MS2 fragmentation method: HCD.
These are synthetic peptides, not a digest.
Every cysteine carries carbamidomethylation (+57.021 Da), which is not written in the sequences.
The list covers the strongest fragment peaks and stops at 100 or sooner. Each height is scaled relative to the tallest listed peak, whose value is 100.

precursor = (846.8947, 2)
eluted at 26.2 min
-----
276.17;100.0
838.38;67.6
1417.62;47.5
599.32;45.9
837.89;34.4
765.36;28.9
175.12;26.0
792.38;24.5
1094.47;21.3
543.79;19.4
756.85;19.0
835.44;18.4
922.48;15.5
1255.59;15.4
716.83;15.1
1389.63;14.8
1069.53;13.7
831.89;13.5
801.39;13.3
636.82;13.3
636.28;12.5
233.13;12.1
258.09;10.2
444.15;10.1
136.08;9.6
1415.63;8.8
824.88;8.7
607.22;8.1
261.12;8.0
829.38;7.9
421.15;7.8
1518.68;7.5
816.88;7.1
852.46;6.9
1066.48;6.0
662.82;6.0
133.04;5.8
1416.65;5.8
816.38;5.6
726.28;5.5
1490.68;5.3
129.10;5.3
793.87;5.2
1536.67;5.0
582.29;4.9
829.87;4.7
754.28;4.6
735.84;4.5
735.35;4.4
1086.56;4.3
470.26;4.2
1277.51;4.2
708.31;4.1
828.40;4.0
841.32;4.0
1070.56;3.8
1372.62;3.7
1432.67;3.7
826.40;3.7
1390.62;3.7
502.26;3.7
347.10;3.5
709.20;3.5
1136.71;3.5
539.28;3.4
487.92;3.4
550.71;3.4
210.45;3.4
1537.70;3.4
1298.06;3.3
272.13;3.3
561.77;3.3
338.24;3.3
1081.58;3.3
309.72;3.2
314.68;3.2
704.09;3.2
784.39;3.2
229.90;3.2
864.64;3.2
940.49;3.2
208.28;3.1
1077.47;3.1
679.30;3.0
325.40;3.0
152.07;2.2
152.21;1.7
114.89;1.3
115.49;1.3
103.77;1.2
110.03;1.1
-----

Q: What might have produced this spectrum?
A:
#1 YPCGEFSPRPPETR	0.99

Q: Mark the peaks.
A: 133.04 -> imm C(cam), 136.08 -> imm Y, 175.12 -> y1, 233.13 -> a2, 258.09 -> internal PC, 261.12 -> b2, 276.17 -> y2, 347.10 -> internal CGE, 421.15 -> b3, 444.15 -> internal PCGE, 470.26 -> y8^2, 502.26 -> y4, 543.79 -> y9^2, 582.29 -> y5-NH3, 599.32 -> y5, 607.22 -> b5, 636.28 -> b11-NH3^2, 636.82 -> y11^2, 708.31 -> y12-NH3^2, 716.83 -> y12^2, 754.28 -> b6, 756.85 -> y13-NH3^2, 765.36 -> y13^2, 835.44 -> y7-NH3, 837.89 -> parent-H2O^2, 838.38 -> parent-NH3^2, 841.32 -> b7, 852.46 -> y7, 922.48 -> y8-NH3, 1066.48 -> a9, 1069.53 -> y9-NH3, 1086.56 -> y9, 1094.47 -> b9, 1255.59 -> y11-NH3, 1389.63 -> a12, 1415.63 -> y12-NH3, 1417.62 -> b12, 1432.67 -> y12, 1518.68 -> b13

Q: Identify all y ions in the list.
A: y1, y2, y4, y5, y7, y8, y9, y11, y12 and y13.